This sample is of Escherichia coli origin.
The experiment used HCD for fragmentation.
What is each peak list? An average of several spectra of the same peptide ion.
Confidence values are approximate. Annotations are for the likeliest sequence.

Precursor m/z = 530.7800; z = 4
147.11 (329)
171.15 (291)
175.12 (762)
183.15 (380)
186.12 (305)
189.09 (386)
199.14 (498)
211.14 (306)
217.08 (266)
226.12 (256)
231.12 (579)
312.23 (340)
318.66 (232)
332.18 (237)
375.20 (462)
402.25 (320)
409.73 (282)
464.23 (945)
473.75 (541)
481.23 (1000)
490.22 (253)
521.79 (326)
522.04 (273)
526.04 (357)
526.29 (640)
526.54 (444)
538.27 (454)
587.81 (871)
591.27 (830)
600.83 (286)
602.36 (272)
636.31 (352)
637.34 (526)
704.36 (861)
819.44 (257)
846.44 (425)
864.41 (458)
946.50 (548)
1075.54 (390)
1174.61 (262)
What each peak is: {"y1": 175.12, "y3": 375.20, "y4": 490.22, "y5": 591.27, "y6": 704.36, "b2": 217.08, "b6": 636.31, "b6 2+": 318.66, "b8": 846.44, "b4-H2O": 464.23, "a2": 189.09, "int(LVV)": 312.23}
Putative peptide: SEKHPGPLVVEGK(+58.01)LTDAER
Estimated confidence: 90%
Chemical formula: C91H150N26O32
Theoretical neutral mass: 2119.0909 Da
Matched intensity: 34%
Cleavages seen: 8 of 18
Protein: Sulfite reductase [NADPH] hemoprotein beta-component (cysI, P17846)
Protein positions: 2-20
Taxon: Escherichia coli